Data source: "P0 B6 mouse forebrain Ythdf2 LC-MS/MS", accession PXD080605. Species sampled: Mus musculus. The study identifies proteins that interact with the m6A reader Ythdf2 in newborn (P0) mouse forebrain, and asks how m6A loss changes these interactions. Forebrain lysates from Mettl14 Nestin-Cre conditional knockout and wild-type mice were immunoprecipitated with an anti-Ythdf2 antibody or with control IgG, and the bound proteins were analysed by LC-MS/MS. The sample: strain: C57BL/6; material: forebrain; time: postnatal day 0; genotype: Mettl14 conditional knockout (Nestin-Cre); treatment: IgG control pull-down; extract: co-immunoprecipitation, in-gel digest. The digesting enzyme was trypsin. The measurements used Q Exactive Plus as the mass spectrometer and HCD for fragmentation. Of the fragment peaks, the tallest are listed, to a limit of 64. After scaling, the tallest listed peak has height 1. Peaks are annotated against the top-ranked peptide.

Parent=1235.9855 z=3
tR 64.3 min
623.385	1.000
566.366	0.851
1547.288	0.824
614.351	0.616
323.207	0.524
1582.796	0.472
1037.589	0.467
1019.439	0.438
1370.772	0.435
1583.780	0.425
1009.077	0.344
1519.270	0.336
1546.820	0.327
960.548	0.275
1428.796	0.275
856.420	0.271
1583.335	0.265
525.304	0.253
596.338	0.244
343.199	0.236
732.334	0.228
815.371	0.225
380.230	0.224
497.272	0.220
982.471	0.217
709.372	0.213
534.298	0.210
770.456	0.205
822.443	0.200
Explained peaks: 566.366 -> y5 | 1370.772 -> y13 | 1037.589 -> y19(2+) | 1546.820 -> y28(2+) | 343.199 -> b3 | 614.351 -> b6 | 525.304 -> b5-H2O | 596.338 -> b6-H2O | 856.420 -> b16-H2O(2+) | 323.207 -> PPK internal
Top candidate: VDKTVAPSTC(cam)SKPTC(cam)PPPE(cam)LLGGPSVFIFPPKPK [0.15]; alternatively VDKTVAPSTC(cam)SK(cam)PTC(cam)PPPELLGGPSVFIFPPKPK [0.15]; alternatively VDKTVAPSTC(cam)SKPTC(cam)PPPELLGGPSVFIFPPK(cam)PK [0.05]
The site of the modification is ambiguous.
Observed mass: 3704.935 Da